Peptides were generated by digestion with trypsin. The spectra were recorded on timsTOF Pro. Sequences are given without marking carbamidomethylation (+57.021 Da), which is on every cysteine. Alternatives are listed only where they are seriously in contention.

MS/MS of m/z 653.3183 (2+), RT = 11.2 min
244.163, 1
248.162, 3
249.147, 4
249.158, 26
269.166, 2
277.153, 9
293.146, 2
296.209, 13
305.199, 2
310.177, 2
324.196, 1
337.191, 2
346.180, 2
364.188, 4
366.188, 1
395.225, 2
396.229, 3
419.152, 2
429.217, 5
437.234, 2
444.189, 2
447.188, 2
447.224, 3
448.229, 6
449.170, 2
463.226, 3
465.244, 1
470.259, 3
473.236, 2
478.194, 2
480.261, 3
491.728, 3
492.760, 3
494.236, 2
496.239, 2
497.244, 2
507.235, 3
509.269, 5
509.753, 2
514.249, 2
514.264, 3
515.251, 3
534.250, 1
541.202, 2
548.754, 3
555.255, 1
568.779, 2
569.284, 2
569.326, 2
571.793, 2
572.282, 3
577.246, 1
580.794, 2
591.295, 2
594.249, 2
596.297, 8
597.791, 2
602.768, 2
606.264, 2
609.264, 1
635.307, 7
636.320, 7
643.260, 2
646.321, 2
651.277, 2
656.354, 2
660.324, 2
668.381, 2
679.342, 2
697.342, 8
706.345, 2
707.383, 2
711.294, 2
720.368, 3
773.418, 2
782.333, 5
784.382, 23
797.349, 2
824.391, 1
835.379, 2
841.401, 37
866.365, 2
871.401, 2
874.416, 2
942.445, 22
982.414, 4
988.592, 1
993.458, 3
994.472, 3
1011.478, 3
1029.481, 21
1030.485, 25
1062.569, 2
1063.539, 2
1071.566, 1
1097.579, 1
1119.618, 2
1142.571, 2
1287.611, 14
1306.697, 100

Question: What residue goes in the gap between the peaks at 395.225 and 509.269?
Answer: A residue mass of 114.043, that of asparagine (N), matches the observed gap of 114.044.

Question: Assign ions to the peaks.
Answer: {"y2 +TK": 248.162, "y3 +F": 395.225, "y4 +N": 509.269, "y5 +S": 596.297, "y6 +T": 697.342, "y7 +S": 784.382, "y8 +G": 841.401, "y9 +T": 942.445, "y10 +S": 1029.481, "y10 2+": 515.251, "y11 +L": 1142.571, "y11 2+": 571.793, "b2 +YL": 277.153, "b3 +S": 364.188, "y6-H2O": 679.342, "y8-NH3": 824.391, "y10-H2O": 1011.478, "b3-H2O": 346.180, "b4-H2O": 447.224, "a2": 249.158, "y10 isotope": 1030.485}

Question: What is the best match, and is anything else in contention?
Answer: YLSTGSTSNFTK
Chance of being right: 0.99

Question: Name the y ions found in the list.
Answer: y2, y3, y4, y5, y6, y7, y8, y9, y10 and y11.

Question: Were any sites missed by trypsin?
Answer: Missed cleavages: none.